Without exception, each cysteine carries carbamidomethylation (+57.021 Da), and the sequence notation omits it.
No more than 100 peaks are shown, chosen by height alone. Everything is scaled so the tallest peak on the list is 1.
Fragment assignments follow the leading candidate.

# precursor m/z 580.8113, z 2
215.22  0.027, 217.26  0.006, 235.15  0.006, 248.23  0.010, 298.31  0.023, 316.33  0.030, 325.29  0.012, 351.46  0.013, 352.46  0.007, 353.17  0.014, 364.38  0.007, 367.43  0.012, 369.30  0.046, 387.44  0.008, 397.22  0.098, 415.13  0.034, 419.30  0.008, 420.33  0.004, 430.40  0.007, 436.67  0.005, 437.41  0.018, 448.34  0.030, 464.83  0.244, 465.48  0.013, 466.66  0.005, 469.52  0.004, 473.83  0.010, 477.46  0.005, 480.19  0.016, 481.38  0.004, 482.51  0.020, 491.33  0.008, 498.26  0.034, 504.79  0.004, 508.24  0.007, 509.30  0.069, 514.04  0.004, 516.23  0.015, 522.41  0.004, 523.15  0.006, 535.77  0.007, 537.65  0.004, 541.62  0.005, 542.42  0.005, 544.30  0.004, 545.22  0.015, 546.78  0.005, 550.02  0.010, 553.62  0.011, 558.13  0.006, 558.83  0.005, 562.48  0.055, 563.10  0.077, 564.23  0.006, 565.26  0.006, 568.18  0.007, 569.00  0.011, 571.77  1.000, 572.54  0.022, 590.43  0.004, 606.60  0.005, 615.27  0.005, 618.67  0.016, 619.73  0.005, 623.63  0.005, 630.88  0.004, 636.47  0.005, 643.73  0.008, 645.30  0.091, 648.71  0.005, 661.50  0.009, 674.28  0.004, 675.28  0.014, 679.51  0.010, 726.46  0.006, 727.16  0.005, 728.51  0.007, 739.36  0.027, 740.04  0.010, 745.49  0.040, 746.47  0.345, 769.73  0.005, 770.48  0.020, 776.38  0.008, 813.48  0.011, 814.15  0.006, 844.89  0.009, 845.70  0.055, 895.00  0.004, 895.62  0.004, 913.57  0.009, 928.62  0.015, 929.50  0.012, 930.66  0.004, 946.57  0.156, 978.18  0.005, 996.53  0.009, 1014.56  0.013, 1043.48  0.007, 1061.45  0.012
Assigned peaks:
y4 482.51
y5 645.30
y6 746.47
y7 845.70
y8 946.57
b2 215.22
b3 316.33
b4 415.13
y8-H2O++ 464.83
b3-H2O 298.31
b4-H2O 397.22
b5-H2O 498.26
prec-H2O++ 571.77
Rank 1: VDTVTYDLTK[Label:13C(6)] 0.99
Modified residues: a heavy SILAC label on K10; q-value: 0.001; Organism: Saccharomyces cerevisiae; Precursor neutral mass: 1159.608 Da

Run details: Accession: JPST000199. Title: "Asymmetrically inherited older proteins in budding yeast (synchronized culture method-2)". The specimen is from Saccharomyces cerevisiae. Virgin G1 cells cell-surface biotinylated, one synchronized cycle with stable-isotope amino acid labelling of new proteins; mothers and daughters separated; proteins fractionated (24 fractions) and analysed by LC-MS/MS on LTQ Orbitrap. Proteins were subjected to digestion with trypsin. Data acquired on LTQ Orbitrap. Low-resolution MS/MS; allow 0.5 m/z on fragment masses.